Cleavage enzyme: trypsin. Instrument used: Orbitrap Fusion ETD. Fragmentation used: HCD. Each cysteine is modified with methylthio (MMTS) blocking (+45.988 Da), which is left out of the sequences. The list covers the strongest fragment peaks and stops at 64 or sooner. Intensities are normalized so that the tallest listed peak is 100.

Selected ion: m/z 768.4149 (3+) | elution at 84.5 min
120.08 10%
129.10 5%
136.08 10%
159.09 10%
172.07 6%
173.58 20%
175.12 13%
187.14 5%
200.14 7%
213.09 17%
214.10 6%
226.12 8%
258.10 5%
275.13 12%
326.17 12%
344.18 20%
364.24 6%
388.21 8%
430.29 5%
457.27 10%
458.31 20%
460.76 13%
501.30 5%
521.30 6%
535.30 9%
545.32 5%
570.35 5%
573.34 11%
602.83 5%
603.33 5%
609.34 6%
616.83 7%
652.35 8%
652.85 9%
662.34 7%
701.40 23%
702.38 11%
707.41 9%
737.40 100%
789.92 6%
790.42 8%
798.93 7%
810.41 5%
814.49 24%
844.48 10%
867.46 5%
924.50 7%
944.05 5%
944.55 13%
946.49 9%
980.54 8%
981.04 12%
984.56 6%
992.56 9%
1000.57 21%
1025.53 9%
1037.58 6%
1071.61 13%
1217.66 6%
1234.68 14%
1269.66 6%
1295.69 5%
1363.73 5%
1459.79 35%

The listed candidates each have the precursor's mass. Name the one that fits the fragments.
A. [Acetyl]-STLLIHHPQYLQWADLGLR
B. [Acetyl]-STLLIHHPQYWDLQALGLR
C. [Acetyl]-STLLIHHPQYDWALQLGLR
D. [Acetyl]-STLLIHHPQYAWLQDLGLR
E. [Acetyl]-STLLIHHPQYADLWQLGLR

D, peptide [Acetyl]-STLLIHHPQYAWLQDLGLR. Matches (b and y ions) = 17 for A, 15 for B, 15 for C, 20 for D and 17 for E.

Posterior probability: 0.99
Ions assigned:
y12: 1459.79
y7: 814.49
y6: 701.40
y8: 1000.57
y4: 458.31
b3: 344.18
b2-H2O: 213.09
y10: 1234.68
y1: 175.12
y9: 1071.61
b3-H2O: 326.17
internal HH: 275.13
y16^2 isotope: 981.04
y5: 573.34
b4: 457.27
imm. Y: 136.08
imm. W: 159.09
b7: 844.48
b11^2 isotope: 652.85
b6: 707.41
b9^2: 535.30
b11^2: 652.35
internal IHH: 388.21
internal PQ: 226.12
y16^2: 980.54
y13-NH3^2: 790.42
b10^2: 616.83
y13^2: 798.93
y13-H2O^2: 789.92
y10-NH3: 1217.66
internal LIH: 364.24
b5: 570.35
y14^2: 867.46
internal LIHH: 501.30